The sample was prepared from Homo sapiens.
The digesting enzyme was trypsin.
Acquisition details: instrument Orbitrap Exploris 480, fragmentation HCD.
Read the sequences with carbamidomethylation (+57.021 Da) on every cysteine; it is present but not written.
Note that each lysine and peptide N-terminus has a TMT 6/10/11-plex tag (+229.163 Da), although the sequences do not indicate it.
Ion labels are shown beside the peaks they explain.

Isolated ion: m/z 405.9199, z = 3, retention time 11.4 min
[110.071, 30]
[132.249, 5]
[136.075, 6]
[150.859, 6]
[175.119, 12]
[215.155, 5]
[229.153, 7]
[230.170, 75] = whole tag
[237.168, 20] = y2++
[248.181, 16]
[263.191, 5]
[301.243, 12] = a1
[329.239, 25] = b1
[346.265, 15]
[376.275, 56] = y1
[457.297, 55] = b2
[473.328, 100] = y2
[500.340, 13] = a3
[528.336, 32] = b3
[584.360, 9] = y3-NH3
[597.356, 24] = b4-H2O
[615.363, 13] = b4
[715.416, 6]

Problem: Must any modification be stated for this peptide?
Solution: No, none.

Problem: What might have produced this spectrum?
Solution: VQASQPK
P(correct): 0.99
Competing matches: none found

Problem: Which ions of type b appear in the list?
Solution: b1, b2, b3 and b4.

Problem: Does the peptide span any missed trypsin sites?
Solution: No missed cleavages.

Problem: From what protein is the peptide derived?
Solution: Neural cell adhesion molecule L1-like protein (CHL1, O00533), residues 720 to 726.